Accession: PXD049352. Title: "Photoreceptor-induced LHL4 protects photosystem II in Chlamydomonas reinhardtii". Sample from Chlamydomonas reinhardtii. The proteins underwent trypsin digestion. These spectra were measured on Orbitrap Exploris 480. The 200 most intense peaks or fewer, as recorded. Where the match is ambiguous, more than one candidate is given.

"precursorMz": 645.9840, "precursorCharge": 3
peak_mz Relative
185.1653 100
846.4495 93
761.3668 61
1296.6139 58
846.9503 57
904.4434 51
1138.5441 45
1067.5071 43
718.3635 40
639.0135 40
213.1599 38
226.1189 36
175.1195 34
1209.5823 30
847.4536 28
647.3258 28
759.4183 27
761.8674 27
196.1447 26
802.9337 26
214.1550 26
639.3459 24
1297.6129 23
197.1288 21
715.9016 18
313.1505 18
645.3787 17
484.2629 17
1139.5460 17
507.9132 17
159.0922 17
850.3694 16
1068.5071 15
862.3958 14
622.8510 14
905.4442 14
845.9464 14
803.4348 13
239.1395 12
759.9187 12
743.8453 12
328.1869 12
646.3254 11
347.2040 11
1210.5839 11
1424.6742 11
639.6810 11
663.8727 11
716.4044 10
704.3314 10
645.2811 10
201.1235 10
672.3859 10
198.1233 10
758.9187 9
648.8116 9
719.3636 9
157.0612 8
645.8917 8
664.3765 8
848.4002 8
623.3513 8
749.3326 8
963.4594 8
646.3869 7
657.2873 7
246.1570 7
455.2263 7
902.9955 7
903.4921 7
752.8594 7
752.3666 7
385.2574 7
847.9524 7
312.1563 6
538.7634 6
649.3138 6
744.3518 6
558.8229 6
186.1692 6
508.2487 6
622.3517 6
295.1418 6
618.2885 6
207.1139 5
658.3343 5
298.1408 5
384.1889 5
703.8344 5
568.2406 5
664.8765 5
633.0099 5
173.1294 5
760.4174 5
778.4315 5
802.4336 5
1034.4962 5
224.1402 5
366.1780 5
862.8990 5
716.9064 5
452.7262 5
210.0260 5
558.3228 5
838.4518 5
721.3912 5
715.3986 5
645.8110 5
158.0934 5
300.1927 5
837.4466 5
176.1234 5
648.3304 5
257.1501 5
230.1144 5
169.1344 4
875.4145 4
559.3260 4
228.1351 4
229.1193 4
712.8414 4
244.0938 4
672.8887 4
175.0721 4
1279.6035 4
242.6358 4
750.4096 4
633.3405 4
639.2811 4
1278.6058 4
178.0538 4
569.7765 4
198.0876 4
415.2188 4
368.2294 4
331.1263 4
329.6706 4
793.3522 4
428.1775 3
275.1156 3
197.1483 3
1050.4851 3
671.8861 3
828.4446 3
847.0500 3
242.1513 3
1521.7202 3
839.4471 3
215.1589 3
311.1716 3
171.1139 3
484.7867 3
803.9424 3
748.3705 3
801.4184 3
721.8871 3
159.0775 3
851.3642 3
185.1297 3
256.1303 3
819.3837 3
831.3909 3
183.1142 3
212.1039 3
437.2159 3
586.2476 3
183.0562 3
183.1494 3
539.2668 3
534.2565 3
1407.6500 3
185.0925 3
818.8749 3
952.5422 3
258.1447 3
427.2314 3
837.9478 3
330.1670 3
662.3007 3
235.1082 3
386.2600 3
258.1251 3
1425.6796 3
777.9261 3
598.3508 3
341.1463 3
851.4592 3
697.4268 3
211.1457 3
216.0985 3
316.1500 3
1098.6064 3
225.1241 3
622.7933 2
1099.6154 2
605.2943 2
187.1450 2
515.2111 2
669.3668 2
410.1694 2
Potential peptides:
* VLSDPQSAAYWAYHTAR - almost certain
Calculated monoisotopic mass: 1934.9275 Da
Explained intensity: 48%
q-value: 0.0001
Protein match: Methyltransferase type 11 domain-containing protein (CHLRE_06g286350v5, A0A2K3DQ49)
Species: Chlamydomonas reinhardtii
Order not fixed by the main ion series: V1-L2, A12-Y13
Annotation: y1 +R 175.1195, y2 +A 246.1570, y3 +T 347.2040, y4 +H 484.2629, y4^2+ 242.6358, y6 +AY 718.3635, y7 +W 904.4434, y7^2+ 452.7262, y8 +Y 1067.5071, y8^2+ 534.2565, y9 +A 1138.5441, y9^2+ 569.7765, y10 +A 1209.5823, y10^2+ 605.2943, y11 +S 1296.6139, y11^2+ 648.8116, y12 +Q 1424.6742, y12^2+ 712.8414, y13 +P 1521.7202, y13^2+ 761.3668, y14^2+ +D 818.8749, y15^2+ +S 862.3958, b2 +VL 213.1599, b3 +S 300.1927, b4 +D 415.2188, y1-NH3 158.0934, y8-NH3 1050.4851, y11-H2O 1278.6058, y12-NH3 1407.6500, y12-H2O^2+ 703.8344, y12-NH3^2+ 704.3314, y13-H2O^2+ 752.3666, y13-NH3^2+ 752.8594, a2 185.1653, internal SA 159.0775, internal LS-CO 173.1294, internal LS-H2O 183.1142, internal QS-H2O 198.0876, internal PQ-CO 198.1233, internal LS 201.1235, internal AY-CO 207.1139, internal SAA-H2O 212.1039, internal QS 216.0985, internal PQ 226.1189, internal SAA 230.1144, internal AY 235.1082, internal WA 258.1251, internal PQS-H2O 295.1418, internal LSD-H2O 298.1408, internal PQS 313.1505, internal LSD 316.1500, internal DPQ 341.1463, internal PQSA 384.1889, internal SDPQ 428.1775, internal PQSAA 455.2263, internal PQSAAY 618.2885, imm(W) 159.0922, y1 isotope 176.1234, a2 isotope 186.1692, y11^2+ isotope 649.3138, y6 isotope 719.3636, y13^2+ isotope 761.8674, y14^2+ isotope 819.3837, y15^2+ isotope 862.8990, y7 isotope 905.4442, y8 isotope 1068.5071, y9 isotope 1139.5460, y10 isotope 1210.5839, y11-H2O isotope 1279.6035, y11 isotope 1297.6129, y12 isotope 1425.6796